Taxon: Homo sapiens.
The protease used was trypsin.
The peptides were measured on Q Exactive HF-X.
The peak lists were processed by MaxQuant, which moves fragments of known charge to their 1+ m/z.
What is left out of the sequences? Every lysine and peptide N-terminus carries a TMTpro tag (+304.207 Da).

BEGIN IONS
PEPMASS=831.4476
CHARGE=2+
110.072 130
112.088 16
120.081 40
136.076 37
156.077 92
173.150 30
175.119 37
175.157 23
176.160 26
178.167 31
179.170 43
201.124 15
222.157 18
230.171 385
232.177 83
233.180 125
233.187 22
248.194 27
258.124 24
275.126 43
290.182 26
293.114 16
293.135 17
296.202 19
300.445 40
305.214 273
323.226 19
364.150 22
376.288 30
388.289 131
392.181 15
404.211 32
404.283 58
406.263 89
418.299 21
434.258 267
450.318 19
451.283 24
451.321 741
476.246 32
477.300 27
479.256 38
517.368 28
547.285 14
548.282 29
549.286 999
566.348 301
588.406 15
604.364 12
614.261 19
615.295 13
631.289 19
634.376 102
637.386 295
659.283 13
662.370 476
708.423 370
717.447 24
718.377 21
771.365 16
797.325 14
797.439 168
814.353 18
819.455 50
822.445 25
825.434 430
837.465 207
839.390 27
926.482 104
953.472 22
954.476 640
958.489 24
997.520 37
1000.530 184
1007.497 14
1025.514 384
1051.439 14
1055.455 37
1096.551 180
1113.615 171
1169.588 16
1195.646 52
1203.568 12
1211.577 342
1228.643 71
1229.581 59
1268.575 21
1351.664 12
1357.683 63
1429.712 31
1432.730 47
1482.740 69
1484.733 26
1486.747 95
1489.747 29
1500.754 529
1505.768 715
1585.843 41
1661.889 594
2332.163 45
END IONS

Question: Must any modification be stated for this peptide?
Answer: No reportable modification.

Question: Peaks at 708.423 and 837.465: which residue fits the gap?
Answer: With a residue mass of 129.043, glutamate (E) matches the gap of 129.042.

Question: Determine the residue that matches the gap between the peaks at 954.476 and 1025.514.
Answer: Between the peaks lies a gap of 71.038, matching alanine (A), for which the residue mass is 71.037.

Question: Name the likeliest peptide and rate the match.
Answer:
1. EDLYEAADK (near certain, 99%)

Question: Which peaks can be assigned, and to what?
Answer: y1 = 451.32; y2 = 566.35; y3 = 637.39; y4 = 708.42; y5 = 837.47; y6 = 1000.53; y7 = 1113.62; y8 = 1228.64; b1 = 434.26; b2 = 549.29; b3 = 662.37; b4 = 825.43; b5 = 954.48; b6 = 1025.51; b7 = 1096.55; b8 = 1211.58; y5-H2O = 819.46; b6-H2O = 1007.50; a1 = 406.26; a3 = 634.38; a4 = 797.44; a5 = 926.48; a6 = 997.52; prec-H2O++ = 822.45; prec = 1661.89; internal YE = 293.11; internal YEA = 364.15; internal DLY = 392.18; immonium Y = 136.08; intact tag = 305.21

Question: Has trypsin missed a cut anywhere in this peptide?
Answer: It has none.

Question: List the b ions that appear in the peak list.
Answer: b1, b2, b3, b4, b5, b6, b7 and b8.

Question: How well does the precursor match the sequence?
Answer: Theoretical m/z 831.4475; mass error +0.1 ppm.